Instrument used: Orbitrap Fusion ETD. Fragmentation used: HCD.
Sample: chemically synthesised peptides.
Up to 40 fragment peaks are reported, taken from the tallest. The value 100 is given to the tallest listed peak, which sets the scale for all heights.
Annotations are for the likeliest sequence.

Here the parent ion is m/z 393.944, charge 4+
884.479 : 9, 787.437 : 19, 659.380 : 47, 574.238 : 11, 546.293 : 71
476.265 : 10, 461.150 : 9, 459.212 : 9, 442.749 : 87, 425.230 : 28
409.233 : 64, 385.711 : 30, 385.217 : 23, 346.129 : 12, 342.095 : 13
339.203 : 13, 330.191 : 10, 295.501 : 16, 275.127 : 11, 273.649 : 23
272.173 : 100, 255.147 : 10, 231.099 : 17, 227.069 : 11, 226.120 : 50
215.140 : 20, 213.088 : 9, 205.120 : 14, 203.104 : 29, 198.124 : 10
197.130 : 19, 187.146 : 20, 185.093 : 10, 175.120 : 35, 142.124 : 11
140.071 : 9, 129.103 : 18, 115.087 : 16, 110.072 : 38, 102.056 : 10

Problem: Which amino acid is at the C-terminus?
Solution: Arginine (R).

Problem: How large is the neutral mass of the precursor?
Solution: The m/z less the proton mass (1.00728), all multiplied by 4, is 1571.747 Da.

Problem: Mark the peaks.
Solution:
175.120 → y1
272.173 → y2
409.233 → y3
205.120 → y3^2
546.293 → y4
273.649 → y4^2
659.380 → y5
330.191 → y5^2
787.437 → y6
442.749 → y7^2
295.501 → y7^3
215.140 → b2
459.212 → b4
574.238 → b5
255.147 → y2-NH3
385.711 → y6-NH3^2
197.130 → b2-H2O
187.146 → a2
185.093 → int(DP-CO)
198.124 → int(PQ-CO)
203.104 → int(TE-CO)
213.088 → int(DP)
226.120 → int(PQ)
231.099 → int(TE)
275.127 → int(HH)
339.203 → int(PQI)
346.129 → int(TED)
461.150 → int(TEDD)
476.265 → int(PQIH)
102.056 → Imm-E
110.072 → Imm-H

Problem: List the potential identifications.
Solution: LTEDDDPQIHHPR
Confidence: secure, 99%

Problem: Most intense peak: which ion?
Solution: The identity of the m/z 272.173 peak is y2: the last 2 residues (PR), charge 1+.

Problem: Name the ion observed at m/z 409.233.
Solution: Identity of m/z 409.233: y3 - the last 3 residues (HPR), charge 1+.

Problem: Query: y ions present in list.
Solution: y1, y2, y3, y4, y5, y6 and y7.